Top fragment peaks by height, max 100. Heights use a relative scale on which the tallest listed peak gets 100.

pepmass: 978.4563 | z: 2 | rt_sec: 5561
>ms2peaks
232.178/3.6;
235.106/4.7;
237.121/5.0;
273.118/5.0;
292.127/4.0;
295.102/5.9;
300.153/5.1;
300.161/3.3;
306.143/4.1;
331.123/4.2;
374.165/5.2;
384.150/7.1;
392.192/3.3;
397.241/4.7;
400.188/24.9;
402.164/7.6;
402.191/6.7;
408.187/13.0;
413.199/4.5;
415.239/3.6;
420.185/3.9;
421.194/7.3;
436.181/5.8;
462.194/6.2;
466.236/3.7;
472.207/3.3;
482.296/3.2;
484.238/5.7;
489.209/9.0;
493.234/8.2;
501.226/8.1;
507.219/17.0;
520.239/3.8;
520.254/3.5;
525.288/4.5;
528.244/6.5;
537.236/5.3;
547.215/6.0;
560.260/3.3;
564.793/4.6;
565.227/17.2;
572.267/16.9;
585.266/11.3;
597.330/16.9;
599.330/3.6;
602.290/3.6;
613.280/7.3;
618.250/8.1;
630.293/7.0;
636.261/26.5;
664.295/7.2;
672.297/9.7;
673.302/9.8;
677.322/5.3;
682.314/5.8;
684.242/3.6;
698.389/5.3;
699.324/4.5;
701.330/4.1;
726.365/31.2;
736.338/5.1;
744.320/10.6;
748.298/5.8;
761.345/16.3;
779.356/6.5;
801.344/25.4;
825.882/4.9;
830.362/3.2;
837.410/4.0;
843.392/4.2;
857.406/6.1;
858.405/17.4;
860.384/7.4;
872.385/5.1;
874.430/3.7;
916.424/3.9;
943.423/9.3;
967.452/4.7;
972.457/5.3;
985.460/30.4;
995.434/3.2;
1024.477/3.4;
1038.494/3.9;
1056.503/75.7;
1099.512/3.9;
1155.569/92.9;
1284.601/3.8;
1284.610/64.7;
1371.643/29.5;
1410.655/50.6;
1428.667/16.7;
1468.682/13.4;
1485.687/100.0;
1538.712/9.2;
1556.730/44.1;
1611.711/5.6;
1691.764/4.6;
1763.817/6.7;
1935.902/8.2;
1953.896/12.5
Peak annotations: y2 +AF (237.121); y3 +Y (400.188); y5 +GA (528.244); y6 +G (585.266); y7 +S (672.297); y8 +E (801.344); y11 +QAV (1099.512); b4 (397.241); b6 +EA (597.330); b7 +E (726.365); b8 +M (857.406); b9 +Q (985.460); b10 +A (1056.503); b11 +V (1155.569); b12 +E (1284.610); b13 +S (1371.643); b14 +G (1428.667); b15 +G (1485.687); b16 +A (1556.730); b9-H2O (967.452); b10-H2O (1038.494); b14-H2O (1410.655); b16-H2O (1538.712); int AY (235.106); int SGGA (273.118); int GAY (292.127); int AVE (300.153); int AYA (306.143); int ESGG (331.123); int PVSE (413.199); int PVSEA (484.238); int PVSEAE (613.280)
Hits:
* LPVSEAEMQAVESGGAYAF | strong, 95%
Modified residues: none
Elemental formula: C86H130N20O30S
Theoretical neutral mass: 1954.8982 Da
Precursor mass error: -0.1 ppm
Share of listed intensity explained: 60%
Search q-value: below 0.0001
Protein's organism: Schizosaccharomyces pombe
Precursor neutral mass: 1954.898 Da
Residues whose order the peaks leave open: L1-S4, E5-A6, A18-F19

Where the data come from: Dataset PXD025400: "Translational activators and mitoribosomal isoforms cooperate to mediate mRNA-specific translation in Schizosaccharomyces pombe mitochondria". The sample was taken from Schizosaccharomyces pombe 927. Peptides were produced with trypsin as the protease. Instrument: timsTOF Pro.